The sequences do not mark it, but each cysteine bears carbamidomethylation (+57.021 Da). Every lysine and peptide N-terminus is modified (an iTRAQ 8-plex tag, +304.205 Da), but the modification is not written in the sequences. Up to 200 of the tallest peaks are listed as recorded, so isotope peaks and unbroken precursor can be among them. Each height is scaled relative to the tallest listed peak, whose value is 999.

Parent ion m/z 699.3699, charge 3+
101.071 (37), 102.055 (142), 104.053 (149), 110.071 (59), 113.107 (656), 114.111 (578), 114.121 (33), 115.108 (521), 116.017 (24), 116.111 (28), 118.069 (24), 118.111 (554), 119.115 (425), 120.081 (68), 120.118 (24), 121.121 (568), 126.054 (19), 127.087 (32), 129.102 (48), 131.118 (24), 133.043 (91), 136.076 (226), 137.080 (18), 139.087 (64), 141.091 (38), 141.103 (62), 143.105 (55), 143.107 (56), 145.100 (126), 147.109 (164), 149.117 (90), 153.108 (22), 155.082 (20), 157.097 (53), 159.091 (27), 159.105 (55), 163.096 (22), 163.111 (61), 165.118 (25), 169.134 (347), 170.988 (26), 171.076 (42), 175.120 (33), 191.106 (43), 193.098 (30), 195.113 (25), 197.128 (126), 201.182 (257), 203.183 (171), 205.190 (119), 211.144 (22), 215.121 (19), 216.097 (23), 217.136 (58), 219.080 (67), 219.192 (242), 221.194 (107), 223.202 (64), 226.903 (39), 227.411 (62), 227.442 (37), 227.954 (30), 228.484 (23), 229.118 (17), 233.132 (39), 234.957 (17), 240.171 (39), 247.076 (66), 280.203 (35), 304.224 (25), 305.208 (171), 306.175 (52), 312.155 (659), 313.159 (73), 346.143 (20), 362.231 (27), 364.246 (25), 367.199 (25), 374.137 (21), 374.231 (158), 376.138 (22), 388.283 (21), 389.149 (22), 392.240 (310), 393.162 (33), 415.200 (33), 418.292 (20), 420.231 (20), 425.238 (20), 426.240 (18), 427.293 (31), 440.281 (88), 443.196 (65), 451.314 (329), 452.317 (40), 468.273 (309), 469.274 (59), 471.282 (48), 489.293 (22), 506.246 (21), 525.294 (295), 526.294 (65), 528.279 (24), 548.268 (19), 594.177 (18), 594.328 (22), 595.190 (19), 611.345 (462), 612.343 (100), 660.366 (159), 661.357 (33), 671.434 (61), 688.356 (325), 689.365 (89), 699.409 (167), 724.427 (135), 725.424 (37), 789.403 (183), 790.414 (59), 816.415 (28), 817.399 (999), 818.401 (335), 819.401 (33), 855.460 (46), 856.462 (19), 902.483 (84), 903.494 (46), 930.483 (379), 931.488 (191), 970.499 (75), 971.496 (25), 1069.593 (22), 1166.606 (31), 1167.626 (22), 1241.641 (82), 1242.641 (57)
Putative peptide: YGYEIPVDMLCK - 0.99
Calculated mass: 2095.0943 Da
Precursor mass error: -3.1 ppm
Matched intensity: 71%
Order not shown by the fragments: P6-V7
Ions assigned:
- 102.055: imm. E
- 104.053: imm. M
- 113.107: tag reporter
- 114.111: tag reporter
- 114.121: tag reporter
- 115.108: tag reporter
- 116.111: tag reporter
- 118.111: tag reporter
- 119.115: tag reporter
- 120.118: tag reporter
- 121.121: tag reporter
- 133.043: imm. C(cam)
- 136.076: imm. Y
- 137.080: imm. Y+i
- 169.134: int(PV-CO)
- 197.128: int(PV)
- 211.144: int(IP)
- 305.208: cleaved tag
- 306.175: y2(2+)
- 312.155: int(PVD)
- 313.159: int(PVD)+i
- 346.143: int(VDM)
- 425.238: int(IPVD)
- 440.281: a1
- 443.196: int(PVDM)
- 451.314: y1
- 452.317: y1+i
- 468.273: b1
- 469.274: b1+i
- 525.294: b2
- 526.294: b2+i
- 611.345: y2
- 612.343: y2+i
- 660.366: a3
- 688.356: b3
- 689.365: b3+i
- 724.427: y3
- 725.424: y3+i
- 789.403: a4
- 790.414: a4+i
- 817.399: b4
- 818.401: b4+i
- 819.401: b4+2i
- 855.460: y4
- 856.462: y4+i
- 902.483: a5
- 903.494: a5+i
- 930.483: b5
- 931.488: b5+i
- 970.499: y5
- 971.496: y5+i
- 1166.606: y7
- 1241.641: b8
- 1242.641: b8+i

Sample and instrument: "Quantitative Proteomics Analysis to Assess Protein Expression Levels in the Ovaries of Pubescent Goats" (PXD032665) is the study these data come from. Biological source: Capra hircus. Sample conditions: strain: Anhui white goat; material: ovary; itraq mix: prepubertal and pubertal ovaries. Digest: trypsin. Measurements were performed with Q Exactive HF as the instrument.